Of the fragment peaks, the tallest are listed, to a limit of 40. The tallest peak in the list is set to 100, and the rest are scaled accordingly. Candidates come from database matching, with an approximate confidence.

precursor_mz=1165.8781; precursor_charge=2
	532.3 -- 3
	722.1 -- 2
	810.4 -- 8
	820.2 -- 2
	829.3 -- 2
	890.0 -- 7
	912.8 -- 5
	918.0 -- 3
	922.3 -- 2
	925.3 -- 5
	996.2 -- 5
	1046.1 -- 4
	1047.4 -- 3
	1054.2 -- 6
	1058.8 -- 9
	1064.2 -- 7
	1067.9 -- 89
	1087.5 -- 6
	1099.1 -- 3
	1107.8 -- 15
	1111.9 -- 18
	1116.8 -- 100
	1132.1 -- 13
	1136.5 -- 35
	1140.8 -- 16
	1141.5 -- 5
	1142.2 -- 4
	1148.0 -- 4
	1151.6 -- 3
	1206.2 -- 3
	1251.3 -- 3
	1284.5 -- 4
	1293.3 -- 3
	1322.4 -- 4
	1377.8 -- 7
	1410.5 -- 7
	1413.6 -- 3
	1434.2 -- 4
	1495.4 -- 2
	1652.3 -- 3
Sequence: [Gln->pyro-Glu]-QIDS[Phospho]S[Phospho]EDEDDEDYDNDKR
Estimated probability: 0.99
Monoisotopic mass: 2329.7421 Da
Protein match: Chromodomain-helicase-DNA-binding protein 1 (Chd1, P40201)
Position in protein: 211-228
Taxon: Mus musculus
Peak assignments:
	532.3 -- 3 [y4]
	722.1 -- 2 [unassigned]
	810.4 -- 8 [y6]
	820.2 -- 2 [b7-H3PO4]
	829.3 -- 2 [y13(2+)]
	890.0 -- 7 [unassigned]
	912.8 -- 5 [y14(2+)]
	918.0 -- 3 [b7]
	922.3 -- 2 [unassigned]
	925.3 -- 5 [y7]
	996.2 -- 5 [y15(2+)]
	1046.1 -- 4 [unassigned]
	1047.4 -- 3 [b8]
	1054.2 -- 6 [y8]
	1058.8 -- 9 [unassigned]
	1064.2 -- 7 [b9-H3PO4]
	1067.9 -- 89 [unassigned]
	1087.5 -- 6 [unassigned]
	1099.1 -- 3 [unassigned]
	1107.8 -- 15 [unassigned]
	1111.9 -- 18 [unassigned]
	1116.8 -- 100 [prec-H3PO4(2+)]
	1132.1 -- 13 [unassigned]
	1136.5 -- 35 [unassigned]
	1140.8 -- 16 [unassigned]
	1141.5 -- 5 [unassigned]
	1142.2 -- 4 [unassigned]
	1148.0 -- 4 [unassigned]
	1151.6 -- 3 [unassigned]
	1206.2 -- 3 [unassigned]
	1251.3 -- 3 [unassigned]
	1284.5 -- 4 [y10]
	1293.3 -- 3 [unassigned]
	1322.4 -- 4 [unassigned]
	1377.8 -- 7 [unassigned]
	1410.5 -- 7 [unassigned]
	1413.6 -- 3 [y11]
	1434.2 -- 4 [unassigned]
	1495.4 -- 2 [unassigned]
	1652.3 -- 3 [unassigned]

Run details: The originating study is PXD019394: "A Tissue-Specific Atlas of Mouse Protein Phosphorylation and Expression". Organism: Mus musculus. The sample: run type: fraction series; material: testis; extract: phosphopeptides, SCX-IMAC enrichment; fraction: 11. The sample was digested using trypsin. Precursors were fragmented using CID; instrument: LTQ Orbitrap. Fragment masses are of low resolution, good to about 0.5 m/z.